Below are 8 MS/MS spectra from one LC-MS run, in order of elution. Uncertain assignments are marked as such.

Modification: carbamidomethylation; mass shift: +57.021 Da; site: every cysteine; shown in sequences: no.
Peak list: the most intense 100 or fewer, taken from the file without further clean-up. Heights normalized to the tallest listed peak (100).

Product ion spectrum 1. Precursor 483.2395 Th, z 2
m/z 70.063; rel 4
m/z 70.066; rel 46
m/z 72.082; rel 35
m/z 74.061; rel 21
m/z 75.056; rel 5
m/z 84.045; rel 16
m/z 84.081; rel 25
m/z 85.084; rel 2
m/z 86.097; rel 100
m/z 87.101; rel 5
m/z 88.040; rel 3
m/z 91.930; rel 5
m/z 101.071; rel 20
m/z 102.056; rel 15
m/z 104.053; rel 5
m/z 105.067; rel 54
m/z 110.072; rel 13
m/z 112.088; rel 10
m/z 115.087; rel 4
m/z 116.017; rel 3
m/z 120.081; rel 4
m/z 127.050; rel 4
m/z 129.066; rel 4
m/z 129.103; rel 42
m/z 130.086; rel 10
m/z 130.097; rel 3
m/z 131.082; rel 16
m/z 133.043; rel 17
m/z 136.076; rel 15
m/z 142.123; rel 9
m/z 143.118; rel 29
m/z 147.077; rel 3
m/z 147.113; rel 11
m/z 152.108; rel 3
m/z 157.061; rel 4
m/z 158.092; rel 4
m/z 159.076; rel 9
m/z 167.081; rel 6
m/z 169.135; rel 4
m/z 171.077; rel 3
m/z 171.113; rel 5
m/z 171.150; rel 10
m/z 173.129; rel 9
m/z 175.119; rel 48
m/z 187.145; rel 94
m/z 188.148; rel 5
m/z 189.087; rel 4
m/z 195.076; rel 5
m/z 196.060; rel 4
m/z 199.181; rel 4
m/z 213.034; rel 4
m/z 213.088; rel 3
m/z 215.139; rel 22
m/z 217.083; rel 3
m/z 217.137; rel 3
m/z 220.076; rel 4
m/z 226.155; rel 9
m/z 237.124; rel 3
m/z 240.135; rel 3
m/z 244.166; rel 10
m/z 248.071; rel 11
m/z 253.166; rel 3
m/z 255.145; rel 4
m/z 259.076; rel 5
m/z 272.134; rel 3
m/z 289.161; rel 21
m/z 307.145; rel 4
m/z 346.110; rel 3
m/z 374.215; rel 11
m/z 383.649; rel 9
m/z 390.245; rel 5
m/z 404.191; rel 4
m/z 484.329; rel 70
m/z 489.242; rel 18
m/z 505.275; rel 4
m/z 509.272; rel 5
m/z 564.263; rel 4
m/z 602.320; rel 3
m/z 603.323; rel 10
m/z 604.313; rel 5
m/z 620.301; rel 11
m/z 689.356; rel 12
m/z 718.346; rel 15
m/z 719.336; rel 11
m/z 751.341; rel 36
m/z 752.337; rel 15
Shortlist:
- TIMDDSKR (prob. 0.98)
Modified residues: none; Source protein: Neuropilin-1 (Nrp1, P97333); Protein's organism: Mus musculus; Order not fixed by the main ion series: T1-I2, S6-K7
Peak annotations: 74.061 a1, 84.081 immonium K-NH3, 85.084 immonium K-NH3 M+1, 86.097 immonium L/I, 87.101 immonium L/I M+1, 88.040 immonium D, 104.053 immonium M, 112.088 immonium R-NH3, 158.092 y1-NH3, 175.119 y1, 187.145 a2, 188.148 a2 M+1, 215.139 b2, 390.245 y3, 505.275 y4, 620.301 y5, 751.341 y6

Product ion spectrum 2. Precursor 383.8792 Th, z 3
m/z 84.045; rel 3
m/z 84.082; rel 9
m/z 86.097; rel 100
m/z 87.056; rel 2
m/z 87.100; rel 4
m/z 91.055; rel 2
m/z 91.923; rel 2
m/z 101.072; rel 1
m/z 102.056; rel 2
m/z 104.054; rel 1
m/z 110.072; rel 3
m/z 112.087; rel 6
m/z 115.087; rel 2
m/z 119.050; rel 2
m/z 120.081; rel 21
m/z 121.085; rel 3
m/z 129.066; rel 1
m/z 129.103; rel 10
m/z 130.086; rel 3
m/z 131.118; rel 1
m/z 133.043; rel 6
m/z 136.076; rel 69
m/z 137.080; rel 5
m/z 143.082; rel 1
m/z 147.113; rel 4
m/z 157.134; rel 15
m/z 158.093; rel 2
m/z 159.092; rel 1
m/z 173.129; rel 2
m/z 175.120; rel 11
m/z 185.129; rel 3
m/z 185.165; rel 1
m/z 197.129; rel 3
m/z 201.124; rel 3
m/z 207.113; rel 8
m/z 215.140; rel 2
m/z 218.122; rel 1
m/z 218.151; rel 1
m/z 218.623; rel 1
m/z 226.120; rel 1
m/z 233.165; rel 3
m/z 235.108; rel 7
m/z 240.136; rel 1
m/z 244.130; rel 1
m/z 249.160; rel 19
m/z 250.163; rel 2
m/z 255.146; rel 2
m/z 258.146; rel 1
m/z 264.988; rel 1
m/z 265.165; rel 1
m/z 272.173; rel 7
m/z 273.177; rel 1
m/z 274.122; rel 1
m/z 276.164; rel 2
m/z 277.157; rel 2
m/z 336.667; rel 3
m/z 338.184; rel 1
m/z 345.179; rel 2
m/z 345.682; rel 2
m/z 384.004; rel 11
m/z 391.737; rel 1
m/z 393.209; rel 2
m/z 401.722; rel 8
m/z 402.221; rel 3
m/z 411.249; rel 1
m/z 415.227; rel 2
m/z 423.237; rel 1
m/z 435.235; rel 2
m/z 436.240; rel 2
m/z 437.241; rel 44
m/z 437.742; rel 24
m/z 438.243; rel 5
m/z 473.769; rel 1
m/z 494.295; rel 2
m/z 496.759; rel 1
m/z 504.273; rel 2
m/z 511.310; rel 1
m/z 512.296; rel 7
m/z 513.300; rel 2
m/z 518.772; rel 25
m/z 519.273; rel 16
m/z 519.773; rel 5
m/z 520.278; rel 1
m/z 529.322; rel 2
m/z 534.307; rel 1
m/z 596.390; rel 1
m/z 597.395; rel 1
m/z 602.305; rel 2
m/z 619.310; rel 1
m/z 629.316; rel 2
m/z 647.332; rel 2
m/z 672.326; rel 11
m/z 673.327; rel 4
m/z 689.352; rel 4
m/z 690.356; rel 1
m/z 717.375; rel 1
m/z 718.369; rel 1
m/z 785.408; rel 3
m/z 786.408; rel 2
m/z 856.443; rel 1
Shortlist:
- LYALCTRPR (prob. 0.99)
Modified residues: only the fixed ones; Source protein: Metal transporter CNNM4 (Cnnm4, Q69ZF7); Protein's organism: Mus musculus; Order not fixed by the main ion series: T6-R7
Peak annotations: 86.097 immonium L/I, 87.100 immonium L/I M+1, 112.087 immonium R-NH3, 133.043 immonium C(cam), 136.076 immonium Y, 137.080 immonium Y M+1, 157.134 internal AL-CO, 158.093 y1-NH3, 175.120 y1, 185.129 internal AL, 207.113 internal YA-CO, 235.108 internal YA, 249.160 a2, 250.163 a2 M+1, 255.146 y2-NH3, 265.165 y4^2, 272.173 y2, 273.177 y2 M+1, 274.122 internal LC, 277.157 b2, 336.667 y5-NH3^2, 345.179 y5^2, 393.209 y6-NH3^2, 401.722 y6^2, 402.221 y6^2 M+1, 411.249 y3-NH3, 437.241 y7^2, 437.742 y7^2 M+1, 438.243 y7^2 M+2, 511.310 y4-H2O, 512.296 y4-NH3, 513.300 y4-NH3 M+1, 518.772 y8^2, 519.273 y8^2 M+1, 519.773 y8^2 M+2, 520.278 y8^2 M+3, 529.322 y4, 672.326 y5-NH3, 673.327 y5-NH3 M+1, 689.352 y5, 690.356 y5 M+1, 785.408 y6-NH3, 786.408 y6-NH3 M+1, 856.443 y7-NH3

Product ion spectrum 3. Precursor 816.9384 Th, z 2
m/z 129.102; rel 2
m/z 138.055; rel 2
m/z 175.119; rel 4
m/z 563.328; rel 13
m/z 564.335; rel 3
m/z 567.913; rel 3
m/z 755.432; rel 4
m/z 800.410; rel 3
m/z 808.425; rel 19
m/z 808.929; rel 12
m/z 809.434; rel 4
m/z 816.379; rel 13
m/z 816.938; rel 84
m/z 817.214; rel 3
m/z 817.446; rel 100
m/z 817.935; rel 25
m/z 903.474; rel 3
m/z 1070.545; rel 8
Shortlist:
- RMLSNKPQDFQIR (prob. 0.90)
Modified residues: none; Source protein: Myoferlin (Myof, Q69ZN7); Protein's organism: Mus musculus; Order not fixed by the main ion series: R1-K6, P7-D9, F10-I12
Peak annotations: 175.119 y1, 563.328 y4, 564.335 y4 M+1, 808.425 precursor-NH3^2, 808.929 precursor-NH3^2 M+1, 809.434 precursor-NH3^2 M+2, 816.938 precursor^2, 817.446 precursor^2 M+1, 903.474 y7, 1070.545 b9

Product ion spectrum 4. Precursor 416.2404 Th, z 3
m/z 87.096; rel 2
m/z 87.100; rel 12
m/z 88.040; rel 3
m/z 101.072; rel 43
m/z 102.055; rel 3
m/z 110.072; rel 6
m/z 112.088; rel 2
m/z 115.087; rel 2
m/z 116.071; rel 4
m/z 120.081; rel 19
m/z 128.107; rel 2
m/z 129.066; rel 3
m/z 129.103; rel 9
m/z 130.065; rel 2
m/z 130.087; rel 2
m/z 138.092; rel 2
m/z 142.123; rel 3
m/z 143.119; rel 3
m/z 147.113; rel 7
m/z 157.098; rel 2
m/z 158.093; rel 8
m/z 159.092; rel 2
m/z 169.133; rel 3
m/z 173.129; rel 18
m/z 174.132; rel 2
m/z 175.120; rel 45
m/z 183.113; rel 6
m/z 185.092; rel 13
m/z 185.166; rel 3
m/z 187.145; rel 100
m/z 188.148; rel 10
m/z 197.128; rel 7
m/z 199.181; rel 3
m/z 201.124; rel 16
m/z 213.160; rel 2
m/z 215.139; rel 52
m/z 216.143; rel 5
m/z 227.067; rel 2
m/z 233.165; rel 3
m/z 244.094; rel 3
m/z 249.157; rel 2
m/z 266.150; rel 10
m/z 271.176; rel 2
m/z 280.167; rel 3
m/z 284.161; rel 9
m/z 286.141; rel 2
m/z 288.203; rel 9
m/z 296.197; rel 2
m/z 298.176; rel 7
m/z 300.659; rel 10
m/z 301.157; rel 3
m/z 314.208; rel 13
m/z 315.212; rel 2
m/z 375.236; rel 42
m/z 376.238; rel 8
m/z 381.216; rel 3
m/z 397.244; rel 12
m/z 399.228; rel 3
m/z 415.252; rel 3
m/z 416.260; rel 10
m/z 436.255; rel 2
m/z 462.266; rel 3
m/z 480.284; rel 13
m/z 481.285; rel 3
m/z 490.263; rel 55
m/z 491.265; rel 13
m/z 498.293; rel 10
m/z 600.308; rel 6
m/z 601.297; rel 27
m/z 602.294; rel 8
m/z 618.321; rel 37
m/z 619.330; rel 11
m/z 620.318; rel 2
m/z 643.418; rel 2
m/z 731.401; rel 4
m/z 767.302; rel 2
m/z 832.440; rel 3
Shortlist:
- TIVTTLQDSIR (prob. 0.99)
Modified residues: none; Source protein: Thrombospondin-1 (Thbs1, P35441); Protein's organism: Mus musculus; Order not fixed by the main ion series: T1-I2
Peak annotations: 88.040 immonium D, 101.072 immonium Q, 112.088 immonium R-NH3, 158.093 y1-NH3, 173.129 internal VT-CO, 174.132 internal VT-CO M+1, 175.120 y1, 183.113 internal VT-H2O, 185.166 internal IV-CO, 187.145 a2, 188.148 a2 M+1, 197.128 b2-H2O, 201.124 internal VT, 213.160 internal IV, 215.139 b2, 216.143 b2 M+1, 244.094 internal QD, 271.176 y2-NH3, 288.203 y2, 296.197 b3-H2O, 300.659 y5-H2O^2, 314.208 b3, 315.212 b3 M+1, 375.236 y3, 376.238 y3 M+1, 397.244 b4-H2O, 490.263 y4, 491.265 y4 M+1, 498.293 b5-H2O, 600.308 y5-H2O, 601.297 y5-NH3, 618.321 y5, 619.330 y5 M+1, 731.401 y6

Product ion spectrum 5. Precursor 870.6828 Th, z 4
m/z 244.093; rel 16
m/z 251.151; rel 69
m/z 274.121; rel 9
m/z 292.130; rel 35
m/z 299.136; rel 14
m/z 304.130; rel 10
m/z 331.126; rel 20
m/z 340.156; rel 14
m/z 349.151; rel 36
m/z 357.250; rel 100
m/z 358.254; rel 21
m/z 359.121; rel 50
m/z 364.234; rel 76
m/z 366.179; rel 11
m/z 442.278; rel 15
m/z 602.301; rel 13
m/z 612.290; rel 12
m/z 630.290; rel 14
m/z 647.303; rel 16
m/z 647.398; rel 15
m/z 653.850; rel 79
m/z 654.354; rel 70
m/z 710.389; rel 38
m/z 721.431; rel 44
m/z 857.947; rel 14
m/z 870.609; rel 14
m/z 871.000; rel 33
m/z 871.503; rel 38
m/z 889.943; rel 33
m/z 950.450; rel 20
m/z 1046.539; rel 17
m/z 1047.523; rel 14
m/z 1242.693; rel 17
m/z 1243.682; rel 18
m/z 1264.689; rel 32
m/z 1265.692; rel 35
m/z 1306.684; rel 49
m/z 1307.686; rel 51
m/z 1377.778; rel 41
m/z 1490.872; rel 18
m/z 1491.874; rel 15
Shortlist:
- GQYQGLSQDPNSLSNLDQDLPNNM[Oxidation]IHQVPIK (prob. 0.60)
- something unlisted (prob. 0.40)
Peak annotations: 299.136 internal PNS, 331.126 internal SQD, 349.151 b3, 357.250 y3, 358.254 y3 M+1, 359.121 internal DQD, 630.290 b6-NH3, 647.303 b6, 653.850 y11^2, 654.354 y11^2 M+1, 710.389 y12^2, 721.431 y6, 1046.539 y18^2, 1242.693 y11-CH4SO, 1306.684 y11, 1307.686 y11 M+1

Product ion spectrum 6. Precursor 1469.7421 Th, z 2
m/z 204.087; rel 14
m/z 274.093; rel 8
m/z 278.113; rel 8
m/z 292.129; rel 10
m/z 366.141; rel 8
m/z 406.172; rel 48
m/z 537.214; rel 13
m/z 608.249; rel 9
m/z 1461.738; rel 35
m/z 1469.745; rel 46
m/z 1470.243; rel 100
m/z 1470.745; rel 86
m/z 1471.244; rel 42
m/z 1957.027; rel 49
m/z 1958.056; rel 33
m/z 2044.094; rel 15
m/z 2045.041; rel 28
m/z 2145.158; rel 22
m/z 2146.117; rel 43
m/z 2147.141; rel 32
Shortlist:
- NYQMASVTSPSLVVECGGERVESVVIK (prob. 0.90)
Modified residues: only the fixed ones; Source protein: Myoferlin (Myof, Q69ZN7); Protein's organism: Mus musculus; Order not fixed by the main ion series: N1-Y2, S6-T8, P10-V14, E15-K27
Peak annotations: 278.113 b2, 292.129 internal YQ, 406.172 b3, 537.214 b4, 608.249 b5, 1461.738 y13, 1469.745 precursor^2, 1470.243 precursor^2 M+1, 1470.745 precursor^2 M+2, 1471.244 precursor^2 M+3, 1957.027 y18, 2044.094 y19

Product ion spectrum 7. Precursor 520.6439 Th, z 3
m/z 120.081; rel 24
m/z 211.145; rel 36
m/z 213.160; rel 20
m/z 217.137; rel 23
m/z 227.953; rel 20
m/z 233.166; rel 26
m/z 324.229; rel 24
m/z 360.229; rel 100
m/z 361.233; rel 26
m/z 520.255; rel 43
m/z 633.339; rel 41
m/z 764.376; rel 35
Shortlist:
- IVFIPLLMLCNVK (prob. 0.90)
Modified residues: only the fixed ones; Source protein: Equilibrative nucleoside transporter 1 (Slc29a1, Q9JIM1); Protein's organism: Mus musculus; Order not fixed by the main ion series: I1-V2, I4-L7, L9-K13
Peak annotations: 120.081 immonium F, 211.145 internal IP, 213.160 b2, 324.229 internal IPL, 360.229 b3, 361.233 b3 M+1, 633.339 y5, 764.376 y6

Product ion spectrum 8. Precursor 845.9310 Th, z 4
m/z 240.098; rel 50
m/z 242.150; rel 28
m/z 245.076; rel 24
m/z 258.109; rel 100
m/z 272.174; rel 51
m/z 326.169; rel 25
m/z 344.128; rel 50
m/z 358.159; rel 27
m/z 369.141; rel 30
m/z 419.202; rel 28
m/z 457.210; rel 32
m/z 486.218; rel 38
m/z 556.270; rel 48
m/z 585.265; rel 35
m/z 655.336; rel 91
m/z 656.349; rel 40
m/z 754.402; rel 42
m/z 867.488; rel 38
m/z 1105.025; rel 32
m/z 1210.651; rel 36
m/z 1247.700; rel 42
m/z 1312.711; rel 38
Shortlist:
- VEQELTPDMLQEWLDELTETLLVVHM[Oxidation]PR (prob. 0.90)
Modified residues: oxidation on M26; Source protein: Antithrombin-III (SERPINC1, P41361); Protein's organism: Bos taurus; Order not fixed by the main ion series: V1-E4, L5-L17, E19-L21, P27-R28
Peak annotations: 240.098 internal EQ-H2O, 242.150 internal LQ, 245.076 internal DE, 258.109 internal EQ, 272.174 y2, 344.128 internal PDM, 358.159 internal LDE, 419.202 y3, 457.210 internal PDML, 486.218 b4, 556.270 y4, 585.265 internal PDMLQ, 655.336 y5, 656.349 y11^2, 754.402 y6, 867.488 y7, 1210.651 y10, 1247.700 y11-CH4SO

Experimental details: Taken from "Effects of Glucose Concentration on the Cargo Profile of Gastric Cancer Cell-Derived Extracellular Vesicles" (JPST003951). The analysed material came from Mus musculus. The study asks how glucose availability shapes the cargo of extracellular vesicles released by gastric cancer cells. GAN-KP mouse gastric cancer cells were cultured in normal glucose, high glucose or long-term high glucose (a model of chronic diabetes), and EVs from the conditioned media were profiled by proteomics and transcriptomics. Recorded for this sample: strain: GAN-KP gastric cancer cells; material: extracellular vesicles from conditioned medium. Digest: trypsin. Instrument: Q Exactive.